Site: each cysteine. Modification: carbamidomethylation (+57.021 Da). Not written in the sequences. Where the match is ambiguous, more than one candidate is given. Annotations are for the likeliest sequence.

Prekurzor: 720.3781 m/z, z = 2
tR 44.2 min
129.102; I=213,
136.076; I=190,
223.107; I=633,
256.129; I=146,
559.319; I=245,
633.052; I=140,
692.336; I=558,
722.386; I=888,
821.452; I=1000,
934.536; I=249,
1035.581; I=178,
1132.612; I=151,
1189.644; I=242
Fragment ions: y5 at 559.319, y6 +Y at 722.386, y7 +V at 821.452, y8 +I at 934.536, y9 +T at 1035.581, a2 at 223.107, internal GPT at 256.129, imm Y at 136.076
Match: SYGPTIVYTVSPR
Reliability: 50%
Close rivals: SYGPTLVYTVSPR 50%
I/L variants: identical fragment masses.
Precursor neutral mass: 1438.742 Da

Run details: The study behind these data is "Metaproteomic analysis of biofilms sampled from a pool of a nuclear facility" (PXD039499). Sample conditions: organism: biofilm bacterial community (Sphingomonas, Caulobacter, Acidovorax); material: biofilm scraped from pool wall; setting: storage pool for radioactive materials in a nuclear facility. For digestion, trypsin was used. Source instrument: Q Exactive HF.